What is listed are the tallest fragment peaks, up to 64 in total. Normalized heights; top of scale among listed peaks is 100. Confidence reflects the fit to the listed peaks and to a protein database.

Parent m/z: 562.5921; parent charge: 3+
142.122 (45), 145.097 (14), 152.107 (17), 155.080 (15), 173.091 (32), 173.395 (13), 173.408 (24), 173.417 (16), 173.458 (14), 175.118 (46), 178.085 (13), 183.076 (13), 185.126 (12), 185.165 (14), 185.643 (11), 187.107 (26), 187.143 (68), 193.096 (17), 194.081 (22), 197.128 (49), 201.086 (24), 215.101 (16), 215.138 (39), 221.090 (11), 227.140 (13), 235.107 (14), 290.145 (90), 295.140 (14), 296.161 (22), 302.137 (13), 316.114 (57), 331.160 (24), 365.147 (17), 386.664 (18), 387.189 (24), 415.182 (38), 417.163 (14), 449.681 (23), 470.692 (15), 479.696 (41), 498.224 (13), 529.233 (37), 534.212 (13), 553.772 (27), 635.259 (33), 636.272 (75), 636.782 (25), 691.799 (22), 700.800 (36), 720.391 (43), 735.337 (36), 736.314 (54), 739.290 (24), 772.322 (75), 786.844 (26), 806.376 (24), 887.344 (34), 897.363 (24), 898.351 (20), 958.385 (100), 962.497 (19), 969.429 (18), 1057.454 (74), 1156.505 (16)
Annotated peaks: 175.118 -> y1; 290.145 -> y2; 534.212 -> y4; 635.259 -> y5; 772.322 -> y6; 386.664 -> y6^2+; 887.344 -> y7; 958.385 -> y8; 479.696 -> y8^2+; 1057.454 -> y9; 529.233 -> y9^2+; 1156.505 -> y10; 636.272 -> y11^2+; 700.800 -> y12^2+; 736.314 -> y13^2+; 786.844 -> y14^2+; 215.138 -> b2; 470.692 -> y8-18^2+; 691.799 -> y12-18^2+; 197.128 -> b2-18; 187.143 -> a2; 145.097 -> internal TA-28; 155.080 -> internal TA-18; 173.091 -> internal TA; 183.076 -> internal AE-18; 187.107 -> internal DV-28; 201.086 -> internal AE; 215.101 -> internal DV; 316.114 -> internal AED; 415.182 -> internal AEDV; 417.163 -> internal TAED
Best match: LTAEDVVADHTEDDR (prob. 0.99)
Modified residues: none
Mass error: +0.3 ppm
Explained intensity: 64%
Bond coverage: 13 of 14
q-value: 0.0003
Source protein: Testis development-related protein (Tdrp, Q8C5P7)
Residues: 110-124
Organism: Mus musculus
Order not shown by the fragments: E12-D13

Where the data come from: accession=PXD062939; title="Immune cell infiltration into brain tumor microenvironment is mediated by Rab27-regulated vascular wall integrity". This sample is of Mus musculus origin. Proteolysis: trypsin. The peptides were measured on Orbitrap Fusion.